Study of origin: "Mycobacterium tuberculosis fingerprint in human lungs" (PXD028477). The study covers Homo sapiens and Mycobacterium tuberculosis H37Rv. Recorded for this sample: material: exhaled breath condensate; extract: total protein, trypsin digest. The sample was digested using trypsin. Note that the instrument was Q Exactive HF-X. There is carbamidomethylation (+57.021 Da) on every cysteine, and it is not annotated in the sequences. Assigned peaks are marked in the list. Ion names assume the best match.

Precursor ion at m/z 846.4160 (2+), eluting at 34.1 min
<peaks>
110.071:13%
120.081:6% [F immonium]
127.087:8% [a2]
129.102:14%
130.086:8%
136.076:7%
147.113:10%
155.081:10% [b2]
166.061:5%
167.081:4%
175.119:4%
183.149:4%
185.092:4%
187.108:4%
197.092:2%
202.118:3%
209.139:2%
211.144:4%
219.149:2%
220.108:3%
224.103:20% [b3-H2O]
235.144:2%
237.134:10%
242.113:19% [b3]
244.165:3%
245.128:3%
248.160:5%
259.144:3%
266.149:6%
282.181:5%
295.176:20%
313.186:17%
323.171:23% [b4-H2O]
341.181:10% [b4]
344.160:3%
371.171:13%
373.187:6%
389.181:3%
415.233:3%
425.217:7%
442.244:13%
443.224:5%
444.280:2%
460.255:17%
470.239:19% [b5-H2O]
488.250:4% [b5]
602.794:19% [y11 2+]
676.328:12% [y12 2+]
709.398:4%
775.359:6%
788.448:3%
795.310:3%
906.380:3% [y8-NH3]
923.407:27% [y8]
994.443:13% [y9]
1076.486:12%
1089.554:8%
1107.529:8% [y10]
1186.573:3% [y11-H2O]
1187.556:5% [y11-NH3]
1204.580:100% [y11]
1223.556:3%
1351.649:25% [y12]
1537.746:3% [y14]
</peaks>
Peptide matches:
1. GPSVFPLAPCSRSTSE (good)
PTMs: only the fixed ones
Calculated mass: 1690.7985 Da
Precursor error: +11.2 ppm
Share of listed intensity explained: 55%
Measured neutral mass: 1690.817 Da
Order taken from the database: G1-P2, P9-E16